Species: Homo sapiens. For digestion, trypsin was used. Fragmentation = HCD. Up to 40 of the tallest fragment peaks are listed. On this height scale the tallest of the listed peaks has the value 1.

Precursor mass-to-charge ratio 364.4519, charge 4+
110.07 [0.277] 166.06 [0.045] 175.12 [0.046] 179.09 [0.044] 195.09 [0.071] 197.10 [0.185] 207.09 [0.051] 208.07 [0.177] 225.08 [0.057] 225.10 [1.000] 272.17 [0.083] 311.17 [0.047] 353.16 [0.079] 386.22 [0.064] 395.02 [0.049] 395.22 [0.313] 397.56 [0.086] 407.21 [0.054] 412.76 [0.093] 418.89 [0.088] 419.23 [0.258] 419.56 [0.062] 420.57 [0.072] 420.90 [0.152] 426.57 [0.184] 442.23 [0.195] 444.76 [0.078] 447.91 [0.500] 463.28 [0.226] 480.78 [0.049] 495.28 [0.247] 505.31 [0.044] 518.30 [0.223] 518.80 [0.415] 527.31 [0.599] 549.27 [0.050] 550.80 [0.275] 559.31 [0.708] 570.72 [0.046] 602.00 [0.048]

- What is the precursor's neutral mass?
  Neutral mass = 4 × (m/z − 1.00728) = 1453.778 Da.

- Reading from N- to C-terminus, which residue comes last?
  The residue is arginine (R).

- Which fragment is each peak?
  y9^2+ = 559.31; y9-64^2+ = 527.31; y11^3+ = 447.91; y6^2+ = 395.22; imm H = 110.07; y9-17^2+ = 550.80; y8^2+ = 495.28; y8-64^2+ = 463.28; y7-64^2+ = 412.76; y10^3+ = 418.89; y2 = 272.17; internal-SHQ = 353.16; y7^2+ = 444.76; y6-18^2+ = 386.22; b5-18 = 549.27; y1 = 175.12

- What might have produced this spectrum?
  1. LSHQTVLM[Oxidation]TRPR: very strong, 99%